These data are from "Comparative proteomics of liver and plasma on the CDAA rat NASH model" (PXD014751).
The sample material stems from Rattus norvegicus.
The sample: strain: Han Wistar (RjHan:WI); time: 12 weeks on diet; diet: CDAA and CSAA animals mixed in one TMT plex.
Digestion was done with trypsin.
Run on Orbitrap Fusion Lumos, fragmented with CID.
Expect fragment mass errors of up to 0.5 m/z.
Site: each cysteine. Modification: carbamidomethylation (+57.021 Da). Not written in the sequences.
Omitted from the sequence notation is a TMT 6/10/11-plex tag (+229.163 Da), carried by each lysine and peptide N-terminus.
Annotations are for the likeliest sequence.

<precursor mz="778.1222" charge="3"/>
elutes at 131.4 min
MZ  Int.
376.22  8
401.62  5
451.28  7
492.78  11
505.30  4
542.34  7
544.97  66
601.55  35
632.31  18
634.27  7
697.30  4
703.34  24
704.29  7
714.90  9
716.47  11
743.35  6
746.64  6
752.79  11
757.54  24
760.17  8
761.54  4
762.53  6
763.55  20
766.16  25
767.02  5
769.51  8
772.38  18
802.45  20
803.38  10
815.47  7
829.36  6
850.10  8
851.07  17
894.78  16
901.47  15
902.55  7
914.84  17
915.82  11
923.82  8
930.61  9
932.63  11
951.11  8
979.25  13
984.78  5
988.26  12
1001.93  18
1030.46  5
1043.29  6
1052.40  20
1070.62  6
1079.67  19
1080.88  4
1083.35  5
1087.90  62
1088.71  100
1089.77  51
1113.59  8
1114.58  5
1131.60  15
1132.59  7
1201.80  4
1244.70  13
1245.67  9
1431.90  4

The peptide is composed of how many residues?
Peptide length = 15 residues.

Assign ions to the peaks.
mz,ion
376.22,y1+
451.28,b7++
492.78,b8-H2O++
505.30,y2+
544.97,y5++
601.55,y6++
632.31,b4+
634.27,y3+
703.34,b5+
704.29,b5+ M+1
716.47,y8++
766.16,y9++
772.38,p-H2O+++
802.45,b6+
803.38,b6+ M+1
815.47,y10++
850.10,b12++
851.07,y11++
901.47,b7+
902.55,b7+ M+1
914.84,b13++
951.11,y13++
979.25,b14++
1001.93,y14++
1070.62,y5-H2O+
1088.71,y5+
1089.77,y5+ M+1
1113.59,b9-H2O+
1114.58,b9-H2O+ M+1
1131.60,b9+
1132.59,b9+ M+1
1201.80,y6+
1244.70,b10+
1245.67,b10+ M+1
1431.90,y8+

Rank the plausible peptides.
TTAEAVVTEIPKEEK (0.99)

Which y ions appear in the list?
y1, y2, y3, y5, y6, y8, y9, y10, y11, y13 and y14.

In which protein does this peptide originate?
60 kDa heat shock protein, mitochondrial (Hspd1, P63039), residues 540 to 554 (not unique: other genes encoding it, 1).